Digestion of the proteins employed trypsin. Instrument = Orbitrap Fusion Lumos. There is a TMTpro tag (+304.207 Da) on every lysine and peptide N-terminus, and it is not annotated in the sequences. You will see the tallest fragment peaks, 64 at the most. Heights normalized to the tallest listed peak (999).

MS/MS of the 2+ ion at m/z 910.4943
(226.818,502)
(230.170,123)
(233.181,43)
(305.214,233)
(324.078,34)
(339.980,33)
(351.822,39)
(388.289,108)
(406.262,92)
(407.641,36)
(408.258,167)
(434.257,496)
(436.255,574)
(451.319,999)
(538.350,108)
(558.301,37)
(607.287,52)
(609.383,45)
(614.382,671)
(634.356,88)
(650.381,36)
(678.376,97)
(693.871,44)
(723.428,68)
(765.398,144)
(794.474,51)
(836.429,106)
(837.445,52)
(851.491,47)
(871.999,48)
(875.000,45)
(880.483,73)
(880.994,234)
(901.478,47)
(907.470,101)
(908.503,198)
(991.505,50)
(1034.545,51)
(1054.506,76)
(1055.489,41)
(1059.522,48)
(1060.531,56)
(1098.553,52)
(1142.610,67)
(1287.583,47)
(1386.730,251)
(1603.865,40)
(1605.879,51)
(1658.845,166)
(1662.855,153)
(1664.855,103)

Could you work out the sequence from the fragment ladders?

For precursor m/z 910.4943 and charge 2+: neutral mass 1818.974 Da.

y series, read from the C-terminus, beginning at water plus a proton (19.018):
y1 451.319: +432.301 = K(+304.21)
y2 538.350: +87.031 = S
y3 609.383: +71.033 = A
y4 723.428: +114.045 = N
y5 794.474: +71.046 = A
y6 851.491: +57.017 = G
y7 908.503: +57.012 = G
y9 1142.610: +234.107 = a gap that could be A + Y, or F + S, or H + P
y11 1386.730: +244.120 = a gap that could be F + P, or L/I + M
Delta mass, final y ion to intact peptide (MH+): 433.25 = E with the terminal +304.21

From the N-terminus, the b series, with one proton (1.007) as its origin:
b1 434.257: +433.250 = E with the terminal +304.21
b3 678.376: +244.119 = a gap that could be F + P, or L/I + M
b4 765.398: +87.022 = S

The complement of y 908.503 lies 147.09 from b 765.398: F

Together the steps give E[244.119]SFGGANASK, with each open stretch written as its mass.

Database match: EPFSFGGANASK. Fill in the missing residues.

PF weighs 244.121, for the gap of 244.119.
The whole peptide comes to 1818.976 Da, against 1818.974 measured.

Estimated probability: 0.99
Ion assignments:
- intact tag, 305.214
- a_1, 406.262
- b_1, 434.257
- y_1, 451.319
- y_2, 538.350
- y_3, 609.383
- a_3, 650.381
- b_3, 678.376
- y_11(2+), 693.871
- y_4, 723.428
- b_4, 765.398
- y_5, 794.474
- y_6, 851.491
- prec-H2O(2+), 901.478
- y_7, 908.503
- y_9, 1142.610
- y_11, 1386.730